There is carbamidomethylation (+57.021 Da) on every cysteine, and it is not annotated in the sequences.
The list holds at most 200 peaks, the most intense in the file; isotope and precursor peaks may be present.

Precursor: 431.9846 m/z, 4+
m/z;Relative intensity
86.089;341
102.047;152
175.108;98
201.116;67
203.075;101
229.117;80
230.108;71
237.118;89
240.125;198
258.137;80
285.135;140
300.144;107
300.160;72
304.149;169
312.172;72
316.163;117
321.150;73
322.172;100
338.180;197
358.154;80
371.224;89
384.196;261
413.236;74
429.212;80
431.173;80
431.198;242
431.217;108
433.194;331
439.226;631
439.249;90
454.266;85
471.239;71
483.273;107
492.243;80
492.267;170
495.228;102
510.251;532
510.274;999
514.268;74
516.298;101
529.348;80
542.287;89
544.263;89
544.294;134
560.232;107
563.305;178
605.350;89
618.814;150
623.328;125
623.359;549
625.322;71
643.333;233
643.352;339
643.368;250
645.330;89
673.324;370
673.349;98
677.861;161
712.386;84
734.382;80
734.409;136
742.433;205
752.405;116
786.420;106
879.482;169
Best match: ASVITQVFHVPLEER
Estimated probability: 0.90
Could also be: -
Modified residues: none; Chemical formula: C78H125N21O23; Monoisotopic mass: 1723.9257 Da; Share of listed intensity explained: 15%; Backbone bonds with an ion: 6 of 14; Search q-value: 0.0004; Precursor neutral mass: 1723.909 Da; Order not fixed by the main ion series: A1-V3, T5-Q6, V7-F8, P11-R15
Assignments:
643.333 y5
563.305 y9++
492.267 b9++
879.482 y7
677.861 y11++
618.814 y10-NH3++
734.409 y12++
483.273 b9-H2O++
322.172 y5++
371.224 b4
454.266 b5-H2O
625.322 y5-H2O

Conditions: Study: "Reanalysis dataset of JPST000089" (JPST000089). Sample source (organism): Homo sapiens. Sample details: strain: TIG-120; material: dermal fibroblast cells. Protease used: trypsin. These spectra were measured on TripleTOF 5600.